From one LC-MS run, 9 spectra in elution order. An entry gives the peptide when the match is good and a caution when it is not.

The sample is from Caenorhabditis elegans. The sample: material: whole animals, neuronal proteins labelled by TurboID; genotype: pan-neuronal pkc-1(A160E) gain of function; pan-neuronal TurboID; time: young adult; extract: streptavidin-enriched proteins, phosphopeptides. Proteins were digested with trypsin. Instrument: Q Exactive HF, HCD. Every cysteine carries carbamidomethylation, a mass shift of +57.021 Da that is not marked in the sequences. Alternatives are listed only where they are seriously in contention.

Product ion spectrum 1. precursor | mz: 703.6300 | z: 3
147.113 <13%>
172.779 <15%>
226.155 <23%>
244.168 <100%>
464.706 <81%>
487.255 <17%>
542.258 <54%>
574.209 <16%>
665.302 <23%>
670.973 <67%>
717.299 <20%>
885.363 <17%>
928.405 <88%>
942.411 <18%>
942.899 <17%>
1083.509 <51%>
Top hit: KINS(+79.97)RDEEEPNDDDQPK - 90%
Calculated monoisotopic mass: 2107.8695 Da
Cleavages seen: 5 of 16
Annotated peaks:
147.113,y1
226.155,y2-H2O
244.168,y2
464.706,y8++
487.255,y4
542.258,b9-H3PO4++
670.973,prec-H3PO4+++
717.299,y6
885.363,y15-H3PO4++
928.405,y8
1083.509,b9-H3PO4

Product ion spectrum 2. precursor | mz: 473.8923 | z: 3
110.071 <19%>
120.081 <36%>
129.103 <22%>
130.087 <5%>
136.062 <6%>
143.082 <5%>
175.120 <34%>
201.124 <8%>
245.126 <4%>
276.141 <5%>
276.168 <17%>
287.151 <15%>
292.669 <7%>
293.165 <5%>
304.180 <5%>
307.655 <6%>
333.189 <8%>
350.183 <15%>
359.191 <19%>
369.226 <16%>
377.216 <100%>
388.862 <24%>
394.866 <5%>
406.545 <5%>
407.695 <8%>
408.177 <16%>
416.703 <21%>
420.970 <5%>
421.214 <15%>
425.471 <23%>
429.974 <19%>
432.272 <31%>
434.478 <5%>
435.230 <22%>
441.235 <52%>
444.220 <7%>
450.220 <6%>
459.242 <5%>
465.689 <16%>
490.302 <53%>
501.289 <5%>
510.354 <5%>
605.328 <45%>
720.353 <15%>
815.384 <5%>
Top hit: FRKS(+79.97)TDDLTTR - 90%; alternatively FRKST(+79.97)DDLTTR - 10%
These differ only in where the modification sits.
Calculated monoisotopic mass: 1418.6555 Da
Cleavages seen: 8 of 10
Annotated peaks for the first candidate:
120.081,imm(F)
175.120,y1
276.168,y2
287.151,b2-NH3
304.180,b2
359.191,b6-H3PO4++
377.216,y3
408.177,b6++
416.703,b7-H3PO4++
432.272,b3
441.235,prec-H3PO4+++
465.689,b7++
490.302,y4
501.289,b4-H3PO4
605.328,y5
720.353,y6

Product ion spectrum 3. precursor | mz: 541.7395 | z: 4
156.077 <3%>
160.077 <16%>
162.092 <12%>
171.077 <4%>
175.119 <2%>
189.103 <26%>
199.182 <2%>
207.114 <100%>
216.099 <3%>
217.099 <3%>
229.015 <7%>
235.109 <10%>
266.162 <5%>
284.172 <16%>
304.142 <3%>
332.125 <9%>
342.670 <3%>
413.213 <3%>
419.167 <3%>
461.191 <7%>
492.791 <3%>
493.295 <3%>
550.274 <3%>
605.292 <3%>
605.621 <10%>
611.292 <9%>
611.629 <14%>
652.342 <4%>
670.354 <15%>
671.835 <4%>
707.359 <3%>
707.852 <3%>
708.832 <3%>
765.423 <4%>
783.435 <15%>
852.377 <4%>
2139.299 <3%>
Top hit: SFDS(+79.97)PHASEQSQIEKEHK - 85%; alternatively S(+79.97)FDSPHASEQSQIEKEHK - 5%
These differ only in where the modification sits.
Calculated monoisotopic mass: 2162.9270 Da
Cleavages seen: 7 of 17
Annotated peaks for the first candidate:
207.114,y3++
216.099,internal QS
217.099,b2-H2O
235.109,b2
266.162,y2-H2O
284.172,y2
332.125,b3-H2O
413.213,y3
652.342,y5-H2O
670.354,y5
671.835,y11++
707.359,y12++
765.423,y6-H2O
783.435,y6

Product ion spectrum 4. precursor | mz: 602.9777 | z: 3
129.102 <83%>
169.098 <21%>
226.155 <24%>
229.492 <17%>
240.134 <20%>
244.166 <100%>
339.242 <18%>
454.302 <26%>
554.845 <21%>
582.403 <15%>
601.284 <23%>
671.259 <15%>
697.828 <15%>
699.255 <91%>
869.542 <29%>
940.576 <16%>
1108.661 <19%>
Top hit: RM(+15.99)S(+79.97)EVPAASTVKPIPK - 90%
Calculated monoisotopic mass: 1805.9111 Da
Cleavages seen: 6 of 15
Annotated peaks:
129.102,y1-H2O
169.098,internal PA
226.155,y2-H2O
240.134,internal PAA
244.166,y2
339.242,y3-H2O
454.302,y4
554.845,y11++
582.403,y5
601.284,b5-H3PO4
671.259,a5
699.255,b5
869.542,y8
940.576,y9
1108.661,y11

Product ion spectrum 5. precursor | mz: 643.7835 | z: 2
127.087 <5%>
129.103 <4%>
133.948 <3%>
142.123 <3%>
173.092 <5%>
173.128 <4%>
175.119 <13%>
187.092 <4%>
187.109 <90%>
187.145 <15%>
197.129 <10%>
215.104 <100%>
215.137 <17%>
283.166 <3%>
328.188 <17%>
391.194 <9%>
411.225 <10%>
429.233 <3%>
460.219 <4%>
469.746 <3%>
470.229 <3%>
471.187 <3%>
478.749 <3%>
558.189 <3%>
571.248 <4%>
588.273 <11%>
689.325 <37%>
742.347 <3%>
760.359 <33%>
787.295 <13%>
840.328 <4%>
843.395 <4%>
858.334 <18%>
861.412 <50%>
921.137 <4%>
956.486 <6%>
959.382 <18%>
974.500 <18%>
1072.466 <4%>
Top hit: DVLTATQS(+79.97)SER - 95%
Calculated monoisotopic mass: 1285.5551 Da
Cleavages seen: 7 of 10
Annotated peaks:
173.092,internal TA
175.119,y1
187.109,a2
187.145,internal LT-CO
197.129,internal LT-H2O
215.104,b2
215.137,internal LT
328.188,b3
391.194,y3
411.225,b4-H2O
429.233,b4
460.219,y4-H3PO4
471.187,y8-H2O++
558.189,y4
588.273,y5-H3PO4
689.325,y6-H3PO4
760.359,y7-H3PO4
787.295,y6
840.328,y7-H2O
858.334,y7
861.412,y8-H3PO4
959.382,y8
974.500,y9-H3PO4
1072.466,y9

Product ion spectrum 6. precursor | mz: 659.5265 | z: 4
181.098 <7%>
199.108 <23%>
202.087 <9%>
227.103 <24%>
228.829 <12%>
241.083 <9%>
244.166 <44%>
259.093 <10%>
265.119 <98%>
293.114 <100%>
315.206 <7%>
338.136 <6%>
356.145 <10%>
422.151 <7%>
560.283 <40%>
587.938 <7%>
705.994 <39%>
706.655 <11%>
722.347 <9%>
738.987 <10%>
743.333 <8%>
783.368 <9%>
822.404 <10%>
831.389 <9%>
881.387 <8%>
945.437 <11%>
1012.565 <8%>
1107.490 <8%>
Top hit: YEEPEEVRPPSGS(+79.97)EADDESHAPK - 45%; alternatively YEEPEEVRPPS(+79.97)GSEADDESHAPK - 40%; alternatively YEEPEEVRPPSGSEADDES(+79.97)HAPK - 5%
These differ only in where the modification sits.
Annotated peaks for the first candidate:
199.108,internal EP-CO
227.103,internal EP
241.083,internal EE-H2O
244.166,y2
259.093,internal EE
265.119,a2
293.114,b2
315.206,y3
338.136,internal EEP-H2O
356.145,internal EEP
422.151,b3
783.368,y7
831.389,y16-H3PO4++
945.437,y18-H3PO4++
1107.490,y20++

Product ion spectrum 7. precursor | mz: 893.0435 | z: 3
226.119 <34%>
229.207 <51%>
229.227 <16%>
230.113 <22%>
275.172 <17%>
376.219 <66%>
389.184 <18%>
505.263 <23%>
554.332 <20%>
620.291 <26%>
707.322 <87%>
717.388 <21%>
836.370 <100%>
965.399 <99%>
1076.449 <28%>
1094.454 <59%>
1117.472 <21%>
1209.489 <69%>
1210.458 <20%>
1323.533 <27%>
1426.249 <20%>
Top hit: SLKPQYS(+79.97)LENNNDEEESDETQK - 98%
Calculated monoisotopic mass: 2676.1076 Da
Cleavages seen: 12 of 21
Annotated peaks:
226.119,internal PQ
230.113,internal TQ
275.172,y2
376.219,y3
389.184,internal PQY
505.263,y4
554.332,b5
620.291,y5
707.322,y6
717.388,b6
836.370,y7
965.399,y8
1076.449,y9-H2O
1094.454,y9
1209.489,y10
1323.533,y11

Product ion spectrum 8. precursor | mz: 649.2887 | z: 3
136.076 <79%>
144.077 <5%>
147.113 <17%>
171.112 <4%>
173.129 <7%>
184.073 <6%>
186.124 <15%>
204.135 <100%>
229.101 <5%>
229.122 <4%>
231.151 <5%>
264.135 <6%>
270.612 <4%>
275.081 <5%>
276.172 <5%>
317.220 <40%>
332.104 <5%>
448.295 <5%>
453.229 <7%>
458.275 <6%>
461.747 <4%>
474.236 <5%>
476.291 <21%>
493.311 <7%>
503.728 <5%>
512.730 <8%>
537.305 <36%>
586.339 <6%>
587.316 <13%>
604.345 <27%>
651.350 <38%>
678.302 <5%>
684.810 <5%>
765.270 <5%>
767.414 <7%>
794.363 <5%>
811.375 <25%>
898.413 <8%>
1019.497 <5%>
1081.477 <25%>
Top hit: KFSIQYGS(+79.97)GSCNGYLGK - 95%
Calculated monoisotopic mass: 1944.8441 Da
Cleavages seen: 11 of 16
Annotated peaks:
136.076,imm(Y)
147.113,y1
171.112,internal LG
186.124,y2-H2O
204.135,y2
275.081,internal CN
276.172,b2
317.220,y3
332.104,internal CNG
448.295,a4
458.275,b4-H2O
476.291,b4
512.730,y10-H3PO4++
537.305,y5
586.339,b5-H2O
587.316,b5-NH3
604.345,b5
651.350,y6
684.810,b13-H3PO4++
767.414,b6
811.375,y7
898.413,y8
1081.477,y11-H3PO4

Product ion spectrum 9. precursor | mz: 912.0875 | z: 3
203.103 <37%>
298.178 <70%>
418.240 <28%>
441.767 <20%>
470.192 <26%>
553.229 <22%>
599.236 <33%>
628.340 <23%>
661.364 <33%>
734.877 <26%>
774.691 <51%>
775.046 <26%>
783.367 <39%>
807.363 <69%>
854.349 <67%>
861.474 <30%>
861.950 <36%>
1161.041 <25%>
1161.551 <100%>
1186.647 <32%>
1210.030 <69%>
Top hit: TTLPGEGEEPSAPDS(+79.97)PVESLGSVKDR - 90%
Calculated monoisotopic mass: 2733.2382 Da
Cleavages seen: 7 of 25
Annotated peaks:
203.103,b2
298.178,b3-H2O
418.240,y3
470.192,internal PGEGE
599.236,internal PGEGEE
628.340,y12-H3PO4++
661.364,y6
783.367,y14++
861.474,y8
861.950,y17-H3PO4++
1161.041,y23-H3PO4++
1186.647,y11
1210.030,y23++